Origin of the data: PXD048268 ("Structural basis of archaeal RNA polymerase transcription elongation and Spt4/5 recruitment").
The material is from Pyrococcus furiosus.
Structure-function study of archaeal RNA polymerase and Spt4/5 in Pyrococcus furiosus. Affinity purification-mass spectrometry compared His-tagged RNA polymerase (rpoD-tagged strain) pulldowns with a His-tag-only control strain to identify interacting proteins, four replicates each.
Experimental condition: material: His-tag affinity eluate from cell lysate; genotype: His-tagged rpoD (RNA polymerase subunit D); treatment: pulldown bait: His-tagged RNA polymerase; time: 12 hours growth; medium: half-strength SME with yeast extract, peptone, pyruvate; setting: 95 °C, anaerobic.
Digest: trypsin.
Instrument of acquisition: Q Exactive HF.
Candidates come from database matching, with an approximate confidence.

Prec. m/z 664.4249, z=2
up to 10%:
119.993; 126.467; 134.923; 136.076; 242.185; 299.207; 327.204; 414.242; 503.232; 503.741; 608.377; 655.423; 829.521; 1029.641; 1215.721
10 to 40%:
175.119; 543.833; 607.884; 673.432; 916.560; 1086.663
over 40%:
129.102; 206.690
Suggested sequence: LKGLSGVGKTIVR
Posterior probability: 99%
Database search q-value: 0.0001
Protein: DNA-directed RNA polymerase subunit Rpo1C (rpo1C, Q8U0M5)
Species: Pyrococcus furiosus
Matched peaks: 175.119 -> y1; 242.185 -> b2; 299.207 -> b3; 543.833 -> y11(2+); 607.884 -> y12(2+); 655.423 -> b7; 673.432 -> y6; 829.521 -> y8; 916.560 -> y9; 1029.641 -> y10; 1086.663 -> y11